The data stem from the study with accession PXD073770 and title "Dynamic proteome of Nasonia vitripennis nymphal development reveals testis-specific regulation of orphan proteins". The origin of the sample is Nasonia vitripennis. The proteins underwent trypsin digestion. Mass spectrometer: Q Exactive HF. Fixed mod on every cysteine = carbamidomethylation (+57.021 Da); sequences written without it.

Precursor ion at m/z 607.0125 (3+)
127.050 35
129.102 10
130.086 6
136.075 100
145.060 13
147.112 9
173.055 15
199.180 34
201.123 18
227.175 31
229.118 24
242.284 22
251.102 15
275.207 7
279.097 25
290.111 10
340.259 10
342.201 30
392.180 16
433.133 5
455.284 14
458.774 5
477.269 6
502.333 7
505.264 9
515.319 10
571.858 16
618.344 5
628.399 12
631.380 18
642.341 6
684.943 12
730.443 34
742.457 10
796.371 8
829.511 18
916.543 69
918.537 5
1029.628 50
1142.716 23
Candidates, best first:
1. GDYDLLLLSVVENLKK: secure, 99%
Formula: C83H139N19O26
Calculated mass: 1818.0139 Da
Share of listed intensity explained: 87%
Backbone bonds with an ion: 13 of 15
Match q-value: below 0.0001
Stretches of unproven order: G1-D2, N13-L14
Peak annotations:
m/z 136.075: Imm-Y
m/z 916.543: y8
m/z 1029.628: y9
m/z 730.443: y6
m/z 199.180: int. LL-CO
m/z 227.175: int. LL
m/z 342.201: int. DLL
m/z 279.097: int. DY
m/z 229.118: int. DL
m/z 1142.716: y10
m/z 631.380: y5
m/z 829.511: y7
m/z 201.123: int. LS
m/z 392.180: int. YDL
m/z 571.858: y10 2+
m/z 251.102: int. DY-CO
m/z 173.055: b2
m/z 455.284: int. DLLL
m/z 145.060: a2
m/z 628.399: y11 2+
m/z 684.943: y12 2+
m/z 340.259: int. LLL
m/z 515.319: y9 2+
m/z 129.102: y1-H2O
m/z 742.457: y13 2+
m/z 505.264: int. YDLL
m/z 147.112: y1
m/z 502.333: y4
m/z 275.207: y2
m/z 130.086: y1-NH3
m/z 458.774: y8 2+
m/z 433.133: b4-H2O